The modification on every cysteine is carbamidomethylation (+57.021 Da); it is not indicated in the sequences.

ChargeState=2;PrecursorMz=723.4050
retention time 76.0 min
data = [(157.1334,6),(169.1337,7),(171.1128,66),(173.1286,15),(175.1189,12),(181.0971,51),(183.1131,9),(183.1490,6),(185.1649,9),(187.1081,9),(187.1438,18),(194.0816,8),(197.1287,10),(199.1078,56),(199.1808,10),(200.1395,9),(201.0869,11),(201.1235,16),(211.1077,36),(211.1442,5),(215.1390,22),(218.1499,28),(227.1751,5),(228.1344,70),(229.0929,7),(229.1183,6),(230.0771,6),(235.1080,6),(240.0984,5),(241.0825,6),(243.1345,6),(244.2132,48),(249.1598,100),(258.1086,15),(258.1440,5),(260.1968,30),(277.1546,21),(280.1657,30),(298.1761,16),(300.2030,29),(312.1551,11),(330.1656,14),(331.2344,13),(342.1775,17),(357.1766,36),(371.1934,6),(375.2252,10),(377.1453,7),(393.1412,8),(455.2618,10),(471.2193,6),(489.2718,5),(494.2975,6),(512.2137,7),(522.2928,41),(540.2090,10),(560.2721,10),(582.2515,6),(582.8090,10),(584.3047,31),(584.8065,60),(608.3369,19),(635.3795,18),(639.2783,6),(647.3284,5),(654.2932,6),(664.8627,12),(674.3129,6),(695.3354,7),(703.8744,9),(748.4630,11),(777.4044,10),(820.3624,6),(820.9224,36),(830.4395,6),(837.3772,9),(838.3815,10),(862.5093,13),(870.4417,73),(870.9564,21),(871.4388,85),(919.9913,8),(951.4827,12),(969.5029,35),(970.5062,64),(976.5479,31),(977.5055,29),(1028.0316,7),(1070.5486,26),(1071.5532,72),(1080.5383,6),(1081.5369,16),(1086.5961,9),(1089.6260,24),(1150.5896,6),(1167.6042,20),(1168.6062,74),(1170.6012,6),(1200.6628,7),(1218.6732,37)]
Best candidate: VQEINNLIFDIK, 0.99
Mods: none | Formula: C66H108N16O20 | Mass error: +2.0 ppm | Share of listed intensity explained: 27% | Cleavages seen: 9 of 11 | Protein match: Ricin B lectin domain-containing protein (EHI_138510, C4M3J3) | Protein positions: 13-24 | Species: Entamoeba histolytica | Precursor neutral mass: 1444.795 Da | Stretches of unproven order: V1-Q2, I11-K12
Assigned peaks: 260.1968: y2, 375.2252: y3, 522.2928: y4, 635.3795: y5, 748.4630: y6, 862.5093: y7, 976.5479: y8, 1089.6260: y9, 1218.6732: y10, 228.1344: b2, 357.1766: b3, 584.3047: b5, 1200.6628: y10-H2O, 664.8627: y11-H2O^2, 211.1077: b2-NH3, 1168.6062: b10-H2O, 200.1395: a2, 342.1775: INN internal, 371.1934: QEI internal, 455.2618: INNL internal, 471.2193: EINN internal, 489.2718: LIFD internal

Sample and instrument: The origin of the sample is Entamoeba histolytica HM-1:IMSS. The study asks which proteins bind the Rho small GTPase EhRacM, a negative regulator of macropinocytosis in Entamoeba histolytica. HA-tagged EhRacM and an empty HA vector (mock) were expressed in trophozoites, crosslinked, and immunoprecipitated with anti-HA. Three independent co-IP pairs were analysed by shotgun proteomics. The sample: strain: HM-1:IMSS; material: trophozoites; genotype: HA-EhRacM overexpression; treatment: DSP crosslinking; medium: BIS medium; extract: anti-HA co-immunoprecipitation eluate. Proteins were proteolysed with trypsin. The experiment used Orbitrap Fusion Lumos as its mass spectrometer.